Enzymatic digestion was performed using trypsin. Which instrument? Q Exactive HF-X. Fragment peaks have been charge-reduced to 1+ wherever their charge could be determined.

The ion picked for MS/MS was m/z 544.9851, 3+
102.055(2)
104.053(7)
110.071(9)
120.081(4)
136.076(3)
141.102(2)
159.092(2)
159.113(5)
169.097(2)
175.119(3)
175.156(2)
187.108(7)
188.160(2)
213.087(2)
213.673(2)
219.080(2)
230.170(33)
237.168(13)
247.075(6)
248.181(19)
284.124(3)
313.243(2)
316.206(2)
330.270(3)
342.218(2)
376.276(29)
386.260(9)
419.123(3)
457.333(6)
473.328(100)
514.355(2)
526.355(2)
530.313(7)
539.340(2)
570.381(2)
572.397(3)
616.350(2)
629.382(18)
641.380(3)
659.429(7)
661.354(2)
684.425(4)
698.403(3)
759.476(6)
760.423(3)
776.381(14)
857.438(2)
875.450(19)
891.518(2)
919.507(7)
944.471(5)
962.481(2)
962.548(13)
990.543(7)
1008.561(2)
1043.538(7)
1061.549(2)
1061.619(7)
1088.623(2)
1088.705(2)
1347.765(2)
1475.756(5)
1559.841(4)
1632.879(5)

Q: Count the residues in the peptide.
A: Its length is 11 residues.

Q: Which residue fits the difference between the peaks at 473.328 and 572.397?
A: Gap: 99.069 | Match: valine (V) | Residue mass: 99.068

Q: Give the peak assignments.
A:
376.276 → y1+
473.328 → y2+
237.168 → y2++
572.397 → y3+
659.429 → y4+
457.333 → b2+
514.355 → b3+
629.382 → b4+
760.423 → b5+
875.450 → b6+
1061.549 → b8+
857.438 → b6-H2O+
1043.538 → b8-H2O+
159.113 → int VS-CO
169.097 → int VS-H2O
187.108 → int VS
219.080 → int DM-CO
247.075 → int DM
419.123 → int GDMD
530.313 → int K[TMT6plex]GD
661.354 → int K[TMT6plex]GDM
104.053 → immonium M
230.170 → tag ion

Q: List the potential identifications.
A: VK[TMT6plex]GDMDVSVPK[TMT6plex]
Posterior probability: 0.99